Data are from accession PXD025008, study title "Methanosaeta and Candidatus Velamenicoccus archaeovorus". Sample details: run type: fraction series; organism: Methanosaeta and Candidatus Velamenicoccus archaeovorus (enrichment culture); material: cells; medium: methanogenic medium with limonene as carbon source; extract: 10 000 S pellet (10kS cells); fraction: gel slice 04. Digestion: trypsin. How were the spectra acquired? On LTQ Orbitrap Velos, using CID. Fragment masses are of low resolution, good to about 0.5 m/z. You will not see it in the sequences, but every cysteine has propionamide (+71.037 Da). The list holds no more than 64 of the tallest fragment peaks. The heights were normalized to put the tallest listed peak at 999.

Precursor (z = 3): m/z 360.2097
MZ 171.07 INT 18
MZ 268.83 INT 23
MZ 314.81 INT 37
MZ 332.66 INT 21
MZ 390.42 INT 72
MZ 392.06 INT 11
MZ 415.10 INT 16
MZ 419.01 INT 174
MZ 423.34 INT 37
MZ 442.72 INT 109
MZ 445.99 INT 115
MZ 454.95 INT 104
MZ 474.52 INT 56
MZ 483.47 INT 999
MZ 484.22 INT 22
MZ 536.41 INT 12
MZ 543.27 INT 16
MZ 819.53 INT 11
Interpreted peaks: b2 (171.07); y4 2+ (268.83); y5 2+ (332.66); y6 2+ (390.42); y3 (423.34); y7-H2O 2+ (445.99); y7 2+ (454.95); y8-H2O 2+ (474.52); y8 2+ (483.47); y4 (536.41); b5 (543.27); b7 (819.53)
Peptide matches:
#1 LGEDKIYLK (near certain, 99%)
PTMs: none
Mass error: +0.2 ppm
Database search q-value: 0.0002
Precursor neutral mass: 1077.607 Da
Residues the ladder does not order: L8-K9